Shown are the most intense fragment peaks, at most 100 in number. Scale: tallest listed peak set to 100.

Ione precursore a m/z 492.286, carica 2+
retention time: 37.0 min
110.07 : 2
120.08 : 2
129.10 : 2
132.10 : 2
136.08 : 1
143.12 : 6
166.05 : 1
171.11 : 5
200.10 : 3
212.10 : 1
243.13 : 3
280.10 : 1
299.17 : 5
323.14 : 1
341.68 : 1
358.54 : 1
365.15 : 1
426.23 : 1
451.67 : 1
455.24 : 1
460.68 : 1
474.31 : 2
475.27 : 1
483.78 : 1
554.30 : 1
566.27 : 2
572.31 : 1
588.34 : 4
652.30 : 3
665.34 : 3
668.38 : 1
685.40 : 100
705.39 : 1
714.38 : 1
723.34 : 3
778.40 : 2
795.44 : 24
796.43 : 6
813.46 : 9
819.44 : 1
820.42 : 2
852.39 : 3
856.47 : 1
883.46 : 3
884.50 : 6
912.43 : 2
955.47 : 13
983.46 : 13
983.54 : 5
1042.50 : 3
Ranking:
1. VAQPNSRVL (very strong, 99%)
Mods: none
Formula: C42H74N14O13
Intensity explained: 67%
Bonds covered: 6 of 8
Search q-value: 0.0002
Protein: Forkhead box protein O1 (FOXO1, Q12778)
Order taken from the database: S6-V8
Fragment ions: y1 = 132.10 | a2 = 143.12 | b2 = 171.11 | int. AQ = 200.10 | int. PN = 212.10 | b3 = 299.17 | int. PNSR = 455.24 | y4 = 474.31 | parent-NH3++ = 483.78 | int. PNSRV = 554.30 | y5 = 588.34 | y6-NH3 = 668.38 | y6 = 685.40 | y7-H2O = 795.44 | y7-NH3 = 796.43 | y7 = 813.46 | y8 = 884.50

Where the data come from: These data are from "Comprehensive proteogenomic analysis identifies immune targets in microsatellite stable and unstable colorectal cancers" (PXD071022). The sample analysed here came from Homo sapiens. No protease step here; the peptides were measured undigested. Run on Orbitrap Ascend.